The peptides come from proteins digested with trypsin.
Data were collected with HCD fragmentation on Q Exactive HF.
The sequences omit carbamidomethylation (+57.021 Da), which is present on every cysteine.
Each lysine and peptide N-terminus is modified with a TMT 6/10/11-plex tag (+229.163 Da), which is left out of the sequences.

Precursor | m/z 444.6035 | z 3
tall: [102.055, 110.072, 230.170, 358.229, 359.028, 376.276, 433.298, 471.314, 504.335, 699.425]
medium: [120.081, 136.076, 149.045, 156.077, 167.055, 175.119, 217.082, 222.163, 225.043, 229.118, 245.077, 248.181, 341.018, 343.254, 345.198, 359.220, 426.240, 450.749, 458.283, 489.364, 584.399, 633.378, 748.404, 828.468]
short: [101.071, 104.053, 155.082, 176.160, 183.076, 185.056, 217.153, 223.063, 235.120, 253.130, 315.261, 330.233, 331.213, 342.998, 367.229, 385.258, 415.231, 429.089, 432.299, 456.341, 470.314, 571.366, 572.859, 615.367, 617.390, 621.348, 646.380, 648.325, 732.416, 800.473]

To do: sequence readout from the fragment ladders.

The precursor at m/z 444.6035, charge 3+, has a neutral mass of 1330.789 Da.

Stepping through the y ions from the C-terminus, beginning from water plus a proton (19.018):
y1 376.276: +357.258 = K(+229.16)
y2 433.298: +57.022 = G
y3 504.335: +71.037 = A
y4 633.378: +129.043 = E
y5 748.404: +115.026 = D
What remains between the final y ion and the whole peptide (MH+)? 583.39 = an unread stretch

The b ladder begins at 1.007 (a proton) and is read from the N-terminus:
b1 358.229: +357.222 = Q with the terminal +229.16
b2 471.314: +113.085 = L/I
b3 584.399: +113.085 = L/I
b4 699.425: +115.026 = D
b5 828.468: +129.043 = E
What is left from the last b ion to MH+ less water: 485.32 = possibly K(+229.16) + Q

The matched peptide reads QILDEAGK and has a calculated mass of 1330.786 Da. The mass differences alone cannot distinguish L from I.

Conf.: high
Assigned peaks:
433.298: y_2+
471.314: b_2+
376.276: y_1+
699.425: b_4+
230.170: intact tag
358.229: b_1+
504.335: y_3+
102.055: imm. E
828.468: b_5+
584.399: b_3+
245.077: internal DE
748.404: y_5+
229.118: internal LD
633.378: y_4+
217.082: internal DE-CO
615.367: y_4-H2O+
330.233: a_1+
800.473: a_5+
101.071: imm. Q
217.153: y_2++